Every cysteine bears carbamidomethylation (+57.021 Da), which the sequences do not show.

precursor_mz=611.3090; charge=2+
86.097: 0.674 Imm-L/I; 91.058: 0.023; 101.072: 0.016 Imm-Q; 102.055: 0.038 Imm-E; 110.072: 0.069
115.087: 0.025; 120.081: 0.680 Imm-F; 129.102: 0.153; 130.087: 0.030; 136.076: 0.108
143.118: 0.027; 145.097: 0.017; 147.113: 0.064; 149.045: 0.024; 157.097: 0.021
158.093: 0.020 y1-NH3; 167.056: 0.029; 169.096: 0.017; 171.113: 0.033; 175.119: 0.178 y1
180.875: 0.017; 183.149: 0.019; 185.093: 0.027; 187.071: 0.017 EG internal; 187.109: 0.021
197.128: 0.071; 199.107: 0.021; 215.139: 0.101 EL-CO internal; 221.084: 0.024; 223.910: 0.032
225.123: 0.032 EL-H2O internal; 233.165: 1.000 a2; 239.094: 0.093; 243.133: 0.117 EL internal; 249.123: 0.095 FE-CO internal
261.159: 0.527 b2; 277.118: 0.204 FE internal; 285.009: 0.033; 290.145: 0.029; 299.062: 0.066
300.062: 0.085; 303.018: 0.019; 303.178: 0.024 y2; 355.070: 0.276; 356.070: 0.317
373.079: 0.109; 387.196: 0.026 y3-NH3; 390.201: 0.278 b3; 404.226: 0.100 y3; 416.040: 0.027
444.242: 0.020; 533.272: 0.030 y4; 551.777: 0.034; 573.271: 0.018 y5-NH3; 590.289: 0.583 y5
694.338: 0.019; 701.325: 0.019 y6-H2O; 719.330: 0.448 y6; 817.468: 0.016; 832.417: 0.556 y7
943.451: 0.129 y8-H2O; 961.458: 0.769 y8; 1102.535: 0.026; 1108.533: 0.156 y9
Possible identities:
  IFELEGETQR (prob. 0.99)
Modifications: none
Calculated monoisotopic mass: 1220.6037 Da
Mass error: -0.2 ppm
Intensity explained: 77%
Bonds covered: 9 of 9
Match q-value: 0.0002
Precursor neutral mass: 1220.603 Da

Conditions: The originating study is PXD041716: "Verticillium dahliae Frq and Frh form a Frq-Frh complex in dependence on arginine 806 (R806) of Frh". The specimen is from Verticillium dahliae JR2. Recorded for this sample: strain: JR2; material: mycelium; medium: simulated xylem medium; time: 2 days; extract: GFP pull-down eluate. Enzyme used for proteolysis: trypsin. Source instrument: Q Exactive HF. The software merged each recognised isotope cluster into one peak at charge 1.